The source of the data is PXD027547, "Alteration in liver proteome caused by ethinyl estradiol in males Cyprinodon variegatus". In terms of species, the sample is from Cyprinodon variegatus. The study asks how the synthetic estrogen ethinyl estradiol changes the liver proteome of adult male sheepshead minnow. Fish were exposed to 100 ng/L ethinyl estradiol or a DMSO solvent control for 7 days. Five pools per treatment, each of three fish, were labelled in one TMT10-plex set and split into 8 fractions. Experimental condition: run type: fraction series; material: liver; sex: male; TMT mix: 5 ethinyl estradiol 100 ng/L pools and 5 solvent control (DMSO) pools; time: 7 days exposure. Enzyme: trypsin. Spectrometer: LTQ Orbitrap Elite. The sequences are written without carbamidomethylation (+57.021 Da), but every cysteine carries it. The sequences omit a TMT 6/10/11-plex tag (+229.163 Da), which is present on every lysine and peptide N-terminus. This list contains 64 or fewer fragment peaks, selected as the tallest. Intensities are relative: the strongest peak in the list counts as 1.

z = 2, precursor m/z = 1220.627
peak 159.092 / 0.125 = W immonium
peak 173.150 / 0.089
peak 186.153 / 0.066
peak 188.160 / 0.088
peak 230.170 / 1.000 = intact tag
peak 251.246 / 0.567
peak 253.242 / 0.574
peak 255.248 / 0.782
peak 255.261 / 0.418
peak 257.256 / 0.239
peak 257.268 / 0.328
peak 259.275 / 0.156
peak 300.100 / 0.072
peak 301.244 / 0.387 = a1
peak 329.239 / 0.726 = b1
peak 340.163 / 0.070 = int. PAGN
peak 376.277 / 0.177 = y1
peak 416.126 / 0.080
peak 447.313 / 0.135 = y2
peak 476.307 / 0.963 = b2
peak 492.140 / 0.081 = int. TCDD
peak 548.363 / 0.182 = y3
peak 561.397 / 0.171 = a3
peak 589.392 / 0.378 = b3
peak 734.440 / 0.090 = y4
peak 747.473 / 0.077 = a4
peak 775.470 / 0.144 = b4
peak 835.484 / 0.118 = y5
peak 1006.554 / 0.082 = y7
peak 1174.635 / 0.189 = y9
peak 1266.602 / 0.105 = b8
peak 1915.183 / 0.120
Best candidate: VFIWTCDDPAGNTWTAK
Reliability: 0.99
Mods: only the fixed ones
Chemical formula: C106[13C]8H168N24[15N]2O31S
Calculated monoisotopic mass: 2439.2299 Da
Cleavages seen: 11 of 16
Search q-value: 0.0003
Order not shown by the fragments: T5-D8, P9-A10, G11-N12